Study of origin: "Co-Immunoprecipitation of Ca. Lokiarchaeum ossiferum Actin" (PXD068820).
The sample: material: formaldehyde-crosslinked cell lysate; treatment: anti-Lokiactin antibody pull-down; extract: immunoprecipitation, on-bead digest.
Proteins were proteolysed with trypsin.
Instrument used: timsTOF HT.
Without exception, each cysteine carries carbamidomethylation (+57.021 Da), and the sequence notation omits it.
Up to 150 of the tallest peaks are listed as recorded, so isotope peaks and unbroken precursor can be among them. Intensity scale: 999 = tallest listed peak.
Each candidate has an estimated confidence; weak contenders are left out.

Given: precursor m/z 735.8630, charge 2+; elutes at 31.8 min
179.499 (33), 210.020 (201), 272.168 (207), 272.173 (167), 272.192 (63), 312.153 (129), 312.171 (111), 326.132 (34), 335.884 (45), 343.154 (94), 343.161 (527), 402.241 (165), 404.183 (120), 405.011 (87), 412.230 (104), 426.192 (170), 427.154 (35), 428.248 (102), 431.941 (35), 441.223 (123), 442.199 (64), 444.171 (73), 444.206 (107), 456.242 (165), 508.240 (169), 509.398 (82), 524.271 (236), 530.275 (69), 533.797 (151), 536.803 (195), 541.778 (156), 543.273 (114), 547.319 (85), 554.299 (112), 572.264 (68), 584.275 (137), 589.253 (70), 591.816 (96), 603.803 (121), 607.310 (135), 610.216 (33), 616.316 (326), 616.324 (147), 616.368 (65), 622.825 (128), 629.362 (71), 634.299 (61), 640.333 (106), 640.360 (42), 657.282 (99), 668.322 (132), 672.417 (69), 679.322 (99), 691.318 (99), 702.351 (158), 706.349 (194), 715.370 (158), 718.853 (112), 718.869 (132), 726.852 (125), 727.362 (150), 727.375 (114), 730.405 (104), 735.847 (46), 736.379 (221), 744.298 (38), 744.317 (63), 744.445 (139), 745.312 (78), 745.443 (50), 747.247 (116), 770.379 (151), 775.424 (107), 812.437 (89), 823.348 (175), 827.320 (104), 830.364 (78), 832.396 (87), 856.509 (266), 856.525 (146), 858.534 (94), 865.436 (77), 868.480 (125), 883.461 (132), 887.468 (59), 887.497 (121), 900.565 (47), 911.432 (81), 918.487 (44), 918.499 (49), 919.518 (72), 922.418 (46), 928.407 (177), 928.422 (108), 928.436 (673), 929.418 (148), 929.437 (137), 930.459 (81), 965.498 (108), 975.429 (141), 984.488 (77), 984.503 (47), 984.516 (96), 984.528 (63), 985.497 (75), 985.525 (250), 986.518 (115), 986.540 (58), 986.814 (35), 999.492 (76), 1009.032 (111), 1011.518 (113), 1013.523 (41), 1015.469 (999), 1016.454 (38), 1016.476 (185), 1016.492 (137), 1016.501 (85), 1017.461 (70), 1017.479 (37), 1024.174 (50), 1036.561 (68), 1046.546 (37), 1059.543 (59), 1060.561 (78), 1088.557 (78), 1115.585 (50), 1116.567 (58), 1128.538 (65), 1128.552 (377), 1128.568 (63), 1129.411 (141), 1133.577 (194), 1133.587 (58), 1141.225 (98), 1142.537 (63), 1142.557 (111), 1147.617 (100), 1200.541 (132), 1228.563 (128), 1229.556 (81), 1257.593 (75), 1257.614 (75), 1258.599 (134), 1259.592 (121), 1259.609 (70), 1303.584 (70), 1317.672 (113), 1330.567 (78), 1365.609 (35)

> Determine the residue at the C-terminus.
The residue is arginine (R).

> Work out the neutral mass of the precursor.
Neutral mass: 1469.711 Da; formula: (m/z − 1.00728) × 2.

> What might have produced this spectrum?
VNEISPEIDSDPR
Match confidence: very strong, 99%

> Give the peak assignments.
- y_2, 272.173
- b_3-NH3, 326.132
- b_3, 343.161
- a_4, 428.248
- internal-NEIS, 444.206
- b_4, 456.242
- y_9(2+), 508.240
- b_5, 543.273
- y_5, 589.253
- b_6, 640.333
- y_6, 702.351
- p-H2O(2+), 726.852
- b_8-NH3, 865.436
- y_8, 928.436
- y_8 13C, 929.437
- y_9, 1015.469
- y_9 13C, 1016.476
- y_10, 1128.552
- y_11, 1257.593

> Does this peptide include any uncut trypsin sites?
Missed sites: 0.

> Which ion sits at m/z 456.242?
The annotation at m/z 456.242 is b_4, which stands for the first 4 residues (VNEI), charge 1+.

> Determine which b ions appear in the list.
b3, b4, b5 and b6.